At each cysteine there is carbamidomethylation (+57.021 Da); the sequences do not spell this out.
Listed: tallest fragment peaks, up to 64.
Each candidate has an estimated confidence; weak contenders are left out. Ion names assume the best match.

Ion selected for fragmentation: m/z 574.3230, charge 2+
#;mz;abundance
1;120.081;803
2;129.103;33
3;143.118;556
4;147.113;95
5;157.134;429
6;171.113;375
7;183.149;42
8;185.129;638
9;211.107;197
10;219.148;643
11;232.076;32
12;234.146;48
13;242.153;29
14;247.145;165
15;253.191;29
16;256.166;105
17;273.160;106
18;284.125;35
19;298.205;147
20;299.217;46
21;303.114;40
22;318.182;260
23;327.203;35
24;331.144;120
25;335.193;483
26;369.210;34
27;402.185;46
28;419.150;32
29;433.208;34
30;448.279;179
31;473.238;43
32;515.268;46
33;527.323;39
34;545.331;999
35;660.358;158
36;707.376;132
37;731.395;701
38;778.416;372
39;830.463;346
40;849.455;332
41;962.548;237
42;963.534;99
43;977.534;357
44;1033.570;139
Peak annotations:
* 147.113 = y1 +K
* 335.193 = y3 +ST
* 448.279 = y4 +I
* 545.331 = y5 +P
* 660.358 = y6 +D
* 731.395 = y7 +A
* 830.463 = y8 +V
* 977.534 = y9 +F
* 171.113 = b2 +AV
* 318.182 = b3 +F
* 129.103 = y1-H2O
* 527.323 = y5-H2O
* 143.118 = a2
* 219.148 = int(VF-CO)
* 247.145 = int(VF)
* 284.125 = int(ADP)
* 433.208 = int(FVAD)
* 120.081 = F immonium
Suggested sequence: AVFVADPISTK (confident, 99%)
Modifications: none
Theoretical neutral mass: 1146.6285 Da
Matched intensity: 64%
Bond coverage: 8 of 10
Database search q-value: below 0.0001
Protein match: Aspartate-semialdehyde dehydrogenase (asd, Q579A8)
Residues: 176-186
Organism: Brucella abortus
Measured neutral mass: 1146.631 Da
Stretches of unproven order: A1-V2, S9-T10

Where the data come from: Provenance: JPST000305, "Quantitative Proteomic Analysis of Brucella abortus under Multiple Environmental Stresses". The sample was obtained from Brucella abortus. Experimental condition: strain: 104-M; material: cells. Proteolytic enzyme: trypsin. Which instrument? Q Exactive.